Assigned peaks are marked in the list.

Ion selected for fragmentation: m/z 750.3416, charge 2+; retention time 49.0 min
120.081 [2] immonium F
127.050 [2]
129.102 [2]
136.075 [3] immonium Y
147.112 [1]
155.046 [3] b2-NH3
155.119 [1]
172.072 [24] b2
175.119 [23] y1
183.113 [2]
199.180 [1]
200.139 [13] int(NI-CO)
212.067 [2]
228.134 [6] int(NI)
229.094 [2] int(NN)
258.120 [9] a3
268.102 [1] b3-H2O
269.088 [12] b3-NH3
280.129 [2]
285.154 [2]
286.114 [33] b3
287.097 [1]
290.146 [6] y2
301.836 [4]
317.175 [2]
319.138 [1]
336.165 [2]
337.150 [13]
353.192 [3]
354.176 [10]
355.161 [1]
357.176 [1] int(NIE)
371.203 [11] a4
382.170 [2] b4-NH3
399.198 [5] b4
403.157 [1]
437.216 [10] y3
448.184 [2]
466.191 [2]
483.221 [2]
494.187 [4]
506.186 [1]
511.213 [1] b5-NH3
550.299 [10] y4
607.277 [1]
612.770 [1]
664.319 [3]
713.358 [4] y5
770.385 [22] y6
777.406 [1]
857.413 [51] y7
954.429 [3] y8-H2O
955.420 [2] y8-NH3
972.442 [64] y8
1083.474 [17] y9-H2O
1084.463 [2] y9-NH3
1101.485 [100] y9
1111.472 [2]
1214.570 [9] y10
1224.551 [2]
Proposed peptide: GNNIEN[+0.9840]SGYLFDR
P(correct): 99%
Molecular formula: C64H94N18O24 | Calculated mass: 1498.6688 Da | Intensity explained: 86% | Backbone bonds with an ion: 11 of 12 | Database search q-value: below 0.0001 | Species: Sordaria macrospora

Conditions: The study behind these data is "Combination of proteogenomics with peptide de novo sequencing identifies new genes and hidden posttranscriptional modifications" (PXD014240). In terms of species, the sample is from Sordaria macrospora. Sample conditions: strain: R19027 (wild type); genotype: wild type; genome: PRJNA391581; material: mycelium; time: 7 days; medium: BMM liquid medium; method: trypsin digestion, pH 8. Protein digestion was performed with trypsin.